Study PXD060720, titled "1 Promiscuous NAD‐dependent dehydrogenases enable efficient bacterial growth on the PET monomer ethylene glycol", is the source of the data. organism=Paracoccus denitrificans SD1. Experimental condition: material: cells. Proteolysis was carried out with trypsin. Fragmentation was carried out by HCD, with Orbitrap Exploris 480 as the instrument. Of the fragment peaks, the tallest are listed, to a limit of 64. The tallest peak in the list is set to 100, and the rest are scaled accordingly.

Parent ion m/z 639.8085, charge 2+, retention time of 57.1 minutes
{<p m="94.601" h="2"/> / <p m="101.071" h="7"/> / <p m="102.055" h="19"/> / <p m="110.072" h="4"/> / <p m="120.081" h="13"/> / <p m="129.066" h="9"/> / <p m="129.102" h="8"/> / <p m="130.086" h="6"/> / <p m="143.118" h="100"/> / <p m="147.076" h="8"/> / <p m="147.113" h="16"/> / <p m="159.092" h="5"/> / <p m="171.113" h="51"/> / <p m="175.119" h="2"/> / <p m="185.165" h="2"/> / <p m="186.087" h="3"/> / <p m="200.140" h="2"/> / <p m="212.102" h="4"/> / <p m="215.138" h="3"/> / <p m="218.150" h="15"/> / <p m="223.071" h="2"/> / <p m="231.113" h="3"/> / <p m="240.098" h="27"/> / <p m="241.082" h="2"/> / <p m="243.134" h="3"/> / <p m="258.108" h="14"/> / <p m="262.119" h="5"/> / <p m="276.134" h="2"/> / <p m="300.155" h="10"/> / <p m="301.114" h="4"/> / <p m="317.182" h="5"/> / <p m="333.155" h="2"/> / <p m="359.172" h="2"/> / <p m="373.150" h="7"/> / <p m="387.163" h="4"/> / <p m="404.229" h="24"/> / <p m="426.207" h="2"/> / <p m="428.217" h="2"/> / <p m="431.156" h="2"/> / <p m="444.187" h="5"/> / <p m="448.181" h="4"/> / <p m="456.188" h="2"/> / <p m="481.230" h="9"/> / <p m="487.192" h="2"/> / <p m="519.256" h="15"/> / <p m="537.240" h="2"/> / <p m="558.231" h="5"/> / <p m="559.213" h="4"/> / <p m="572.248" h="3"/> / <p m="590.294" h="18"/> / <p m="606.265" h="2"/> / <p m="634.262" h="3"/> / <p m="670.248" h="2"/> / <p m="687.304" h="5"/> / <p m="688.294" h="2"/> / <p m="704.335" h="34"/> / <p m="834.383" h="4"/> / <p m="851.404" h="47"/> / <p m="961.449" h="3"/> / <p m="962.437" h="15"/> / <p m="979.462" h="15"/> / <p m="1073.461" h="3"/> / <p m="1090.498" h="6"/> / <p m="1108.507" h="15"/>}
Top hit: GLEQFNADWAK - 99%
Chemical formula: C58H83N15O18; Monoisotopic mass: 1277.6041 Da; Precursor mass error: -1.3 ppm; Source protein: Probable transaldolase (tal, A1B4Z2); Organism: Paracoccus denitrificans; Measured neutral mass: 1277.602 Da
What each peak is: 101.07: Q immonium | 102.06: E immonium | 120.08: F immonium | 129.10: y1-18 | 130.09: y1-17 | 143.12: a2 | 147.11: y1 | 159.09: W immonium | 171.11: b2 | 186.09: internal-NA | 200.14: y2-18 | 215.14: internal-LE-28 | 218.15: y2 | 240.10: internal-EQ-18 | 243.13: internal-LE | 258.11: internal-EQ | 262.12: internal-FN | 276.13: internal-QF | 300.16: b3 | 301.11: internal-NAD | 333.16: internal-FNA | 373.15: internal-ADW | 404.23: y3 | 426.21: y7^2+ | 428.22: b4 | 444.19: internal-ADWA | 448.18: internal-FNAD | 481.23: y8-18^2+ | 487.19: internal-NADW | 519.26: y4 | 590.29: y5 | 687.30: y6-17 | 704.34: y6 | 834.38: y7-17 | 851.40: y7 | 961.45: y8-18 | 962.44: y8-17 | 979.46: y8 | 1090.50: y9-18 | 1108.51: y9